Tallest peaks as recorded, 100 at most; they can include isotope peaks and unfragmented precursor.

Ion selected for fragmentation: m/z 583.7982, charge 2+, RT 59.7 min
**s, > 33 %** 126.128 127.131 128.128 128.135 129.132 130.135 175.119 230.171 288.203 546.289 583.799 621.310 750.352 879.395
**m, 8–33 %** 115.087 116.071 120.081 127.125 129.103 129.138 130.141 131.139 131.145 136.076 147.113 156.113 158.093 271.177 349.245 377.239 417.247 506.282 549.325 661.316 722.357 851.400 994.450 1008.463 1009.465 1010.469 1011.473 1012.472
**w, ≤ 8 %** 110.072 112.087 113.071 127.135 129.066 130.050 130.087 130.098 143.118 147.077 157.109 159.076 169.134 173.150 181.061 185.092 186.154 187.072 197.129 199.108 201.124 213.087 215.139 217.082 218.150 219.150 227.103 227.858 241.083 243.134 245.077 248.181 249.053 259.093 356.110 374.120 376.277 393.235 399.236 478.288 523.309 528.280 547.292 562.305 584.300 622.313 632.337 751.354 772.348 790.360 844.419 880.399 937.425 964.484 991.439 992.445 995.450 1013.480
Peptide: [TMT6plex]-FEDEELR - 0.99
Formula: C48[13C]4H80N11[15N]O18
Theoretical neutral mass: 1165.5818 Da
Bonds covered: 6 of 6
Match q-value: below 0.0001
Source protein: DNA-directed RNA polymerase II subunit Rpb4 (Polr2D, Q9VEA5)
Protein positions: 119-125
Species: Drosophila melanogaster
Measured neutral mass: 1165.582 Da
Assigned peaks: 112.087 is Imm-R-NH3 | 120.081 is Imm-F | 126.128 is reporter | 127.125 is reporter | 127.131 is reporter | 127.135 is reporter | 128.128 is reporter | 128.135 is reporter | 129.132 is reporter | 129.138 is reporter | 130.135 is reporter | 130.141 is reporter | 131.139 is reporter | 131.145 is reporter | 157.109 is y1-H2O | 158.093 is y1-NH3 | 175.119 is y1 | 215.139 is internal EL-CO | 217.082 is internal ED-CO | 230.171 is whole tag | 241.083 is internal EE-H2O | 243.134 is internal EL | 245.077 is internal ED | 259.093 is internal EE | 271.177 is y2-NH3 | 288.203 is y2 | 349.245 is a1 | 356.110 is internal EDE-H2O | 374.120 is internal EDE | 377.239 is b1 | 399.236 is y3-H2O | 417.247 is y3 | 478.288 is a2 | 506.282 is b2 | 528.280 is y4-H2O | 546.289 is y4 | 547.292 is y4 isotope | 583.799 is parent 2+ | 584.300 is parent 2+ isotope | 621.310 is b3 | 622.313 is b3 isotope | 661.316 is y5 | 722.357 is a4 | 750.352 is b4 | 751.354 is b4 isotope | 772.348 is y6-H2O | 790.360 is y6 | 851.400 is a5 | 879.395 is b5 | 880.399 is b5 isotope

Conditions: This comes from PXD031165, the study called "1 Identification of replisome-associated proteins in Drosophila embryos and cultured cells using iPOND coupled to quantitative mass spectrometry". The sample was sourced from Drosophila melanogaster. Recorded for this sample: extract: iPOND streptavidin pull-down of EdU-labelled nascent chromatin; multiplexed conditions: EdU pulse and thymidine chase replicates. Enzyme used for proteolysis: trypsin. Spectra were acquired by HCD fragmentation.